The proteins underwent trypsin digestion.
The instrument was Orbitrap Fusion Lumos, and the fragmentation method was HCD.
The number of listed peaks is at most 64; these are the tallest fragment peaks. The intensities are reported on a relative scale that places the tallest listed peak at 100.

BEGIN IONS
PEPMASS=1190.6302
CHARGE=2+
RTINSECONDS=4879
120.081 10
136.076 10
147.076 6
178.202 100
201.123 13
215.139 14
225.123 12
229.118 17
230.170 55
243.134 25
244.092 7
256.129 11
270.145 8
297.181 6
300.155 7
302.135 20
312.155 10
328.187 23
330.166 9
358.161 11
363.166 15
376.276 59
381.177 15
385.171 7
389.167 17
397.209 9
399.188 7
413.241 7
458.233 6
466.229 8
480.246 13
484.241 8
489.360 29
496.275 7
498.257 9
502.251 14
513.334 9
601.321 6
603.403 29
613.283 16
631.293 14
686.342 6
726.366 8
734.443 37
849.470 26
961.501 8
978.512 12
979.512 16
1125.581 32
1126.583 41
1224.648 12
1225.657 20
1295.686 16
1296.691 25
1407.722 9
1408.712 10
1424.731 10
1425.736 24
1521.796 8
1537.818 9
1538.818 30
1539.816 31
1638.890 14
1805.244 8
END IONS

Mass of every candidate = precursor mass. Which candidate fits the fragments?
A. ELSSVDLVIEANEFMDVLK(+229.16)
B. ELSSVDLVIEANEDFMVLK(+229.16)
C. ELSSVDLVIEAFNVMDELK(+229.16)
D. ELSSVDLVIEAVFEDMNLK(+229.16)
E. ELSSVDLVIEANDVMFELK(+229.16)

D fits best.

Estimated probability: 0.99
Matched peaks:
- 120.08: imm. F
- 215.14: a2+
- 225.12: b2-H2O+
- 230.17: tag ion
- 243.13: b2+
- 300.16: int EAV
- 302.14: int SVD
- 312.16: b3-H2O+
- 328.19: int VDL
- 330.17: b3+
- 376.28: y1+
- 389.17: int SSVD
- 399.19: b4-H2O+
- 413.24: int VIEA
- 489.36: y2+
- 498.26: b5-H2O+
- 603.40: y3+
- 613.28: b6-H2O+
- 631.29: b6+
- 726.37: b7-H2O+
- 734.44: y4+
- 849.47: y5+
- 978.51: y6+
- 1125.58: y7+
- 1126.58: y7+ M+1
- 1224.65: y8+
- 1295.69: y9+
- 1296.69: y9+ M+1
- 1424.73: y10+
- 1537.82: y11+